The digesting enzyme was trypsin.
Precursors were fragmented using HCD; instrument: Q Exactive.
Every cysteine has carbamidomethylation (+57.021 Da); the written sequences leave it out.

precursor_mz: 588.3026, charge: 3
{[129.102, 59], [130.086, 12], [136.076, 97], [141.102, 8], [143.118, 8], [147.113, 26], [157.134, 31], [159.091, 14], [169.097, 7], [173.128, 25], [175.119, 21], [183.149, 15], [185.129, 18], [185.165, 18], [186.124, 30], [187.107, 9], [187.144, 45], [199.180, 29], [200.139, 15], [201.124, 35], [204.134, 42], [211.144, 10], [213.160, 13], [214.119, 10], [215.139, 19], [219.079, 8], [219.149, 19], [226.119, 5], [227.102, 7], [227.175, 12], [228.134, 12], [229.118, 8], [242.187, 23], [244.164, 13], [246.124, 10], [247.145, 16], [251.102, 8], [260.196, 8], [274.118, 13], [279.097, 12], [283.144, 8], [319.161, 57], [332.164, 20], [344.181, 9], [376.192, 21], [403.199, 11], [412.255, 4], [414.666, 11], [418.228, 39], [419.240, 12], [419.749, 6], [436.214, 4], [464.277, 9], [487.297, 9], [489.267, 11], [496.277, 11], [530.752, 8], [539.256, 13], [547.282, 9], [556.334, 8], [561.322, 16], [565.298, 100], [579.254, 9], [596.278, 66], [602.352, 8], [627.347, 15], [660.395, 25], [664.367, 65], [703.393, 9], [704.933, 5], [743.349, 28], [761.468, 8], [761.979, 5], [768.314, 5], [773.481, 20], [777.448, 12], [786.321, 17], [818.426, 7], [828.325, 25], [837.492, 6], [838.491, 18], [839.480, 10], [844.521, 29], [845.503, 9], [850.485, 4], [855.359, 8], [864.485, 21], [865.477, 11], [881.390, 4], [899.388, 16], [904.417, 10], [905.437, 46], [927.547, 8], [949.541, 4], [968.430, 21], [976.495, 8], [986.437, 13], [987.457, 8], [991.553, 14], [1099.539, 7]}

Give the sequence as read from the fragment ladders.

At charge 3+, a precursor m/z of 588.3026 gives a neutral mass of 1761.886 Da.

y series, C-terminal end first, starting from the mass of water plus a proton (19.018):
y1 147.113: +128.095 = K
y2 204.134: +57.021 = G
y3 319.161: +115.027 = D
y4 418.228: +99.067 = V
y5 565.298: +147.070 = F
y6 664.367: +99.069 = V
y7 777.448: +113.081 = L/I
y8 864.485: +87.037 = S
Mass difference, last y ion to MH+: 898.41 = a stretch that the mass alone does not identify

Here is the b series, read from the N-terminus and starting from a proton (1.007):
b2 279.097: +278.090 = a gap consistent with D + Y, or F + M, or M + M(+15.99)
b 786.321: +507.224 = a stretch that the mass alone does not identify
b 986.437: +200.116 = a gap consistent with L/I + S, or T + V
b 1099.539: +113.102 = L/I

Across the two ladders, b 786.321 to the complement of y 864.485: 113.09 = L/I

Reading, N- to C-terminus: [gap 278.090][gap 507.224]LSLVFVDGK (unresolved stretches are given as masses). L = Leu or Ile.

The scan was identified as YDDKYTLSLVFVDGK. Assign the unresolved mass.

Gap 278.090 -> YD (278.090)
Gap 507.224 -> DKYT (507.233)
Whole peptide: calculated 1761.883 Da, measured 1761.886.

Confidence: 0.99
Interpreted peaks: y5 at 565.30 | imm Y at 136.08 | y6 at 664.37 | y1-18 at 129.10 | y3 at 319.16 | y2 at 204.13 | y4 at 418.23 | y2-18 at 186.12 | y1 at 147.11 | y8 at 864.49 | b8-18 at 968.43 | b6 at 786.32 | b8 at 986.44 | y1-17 at 130.09 | b2 at 279.10 | y7 at 777.45 | y2-17 at 187.11 | y5-18 at 547.28 | a2 at 251.10 | b9 at 1099.54 | b6-18 at 768.31